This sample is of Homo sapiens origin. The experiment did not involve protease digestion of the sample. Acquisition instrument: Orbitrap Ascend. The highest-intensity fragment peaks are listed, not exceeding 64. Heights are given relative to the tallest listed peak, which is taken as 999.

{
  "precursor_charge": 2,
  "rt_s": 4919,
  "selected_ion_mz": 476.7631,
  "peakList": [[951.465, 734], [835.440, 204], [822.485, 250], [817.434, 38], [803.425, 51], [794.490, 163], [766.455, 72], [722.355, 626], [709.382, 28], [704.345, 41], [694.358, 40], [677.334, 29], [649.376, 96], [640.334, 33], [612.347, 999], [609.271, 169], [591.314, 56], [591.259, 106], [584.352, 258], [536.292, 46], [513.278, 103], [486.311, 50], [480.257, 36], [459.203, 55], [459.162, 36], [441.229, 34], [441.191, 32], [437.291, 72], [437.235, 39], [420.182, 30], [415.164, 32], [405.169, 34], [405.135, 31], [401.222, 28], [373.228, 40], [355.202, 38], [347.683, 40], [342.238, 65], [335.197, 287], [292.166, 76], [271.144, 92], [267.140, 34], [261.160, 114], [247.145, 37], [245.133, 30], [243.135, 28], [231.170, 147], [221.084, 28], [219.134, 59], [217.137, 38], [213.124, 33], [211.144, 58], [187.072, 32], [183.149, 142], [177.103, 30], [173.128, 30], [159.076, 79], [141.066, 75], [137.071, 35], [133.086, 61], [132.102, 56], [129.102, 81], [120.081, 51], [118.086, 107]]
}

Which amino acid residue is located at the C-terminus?
Valine [V].

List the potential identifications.
GEYKMILV
Confidence in the match: 0.95

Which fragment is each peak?
y1	118.086
a2	159.076
b2	187.072
y2	231.170
int(KMI)	373.228
int(KMIL)	486.311
int(YKMI)	536.292
b5-H2O	591.259
b5	609.271
a6	694.358
b6-H2O	704.345
b6	722.355
y6	766.455
b7-H2O	817.434
b7	835.440

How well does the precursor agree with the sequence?
Calculated m/z: 476.7622; error: +1.8 ppm.

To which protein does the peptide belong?
Peptidyl-tRNA hydrolase 2, mitochondrial (PTRH2, Q9Y3E5), residues 63 to 70.

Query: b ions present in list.
b2, b5, b6 and b7.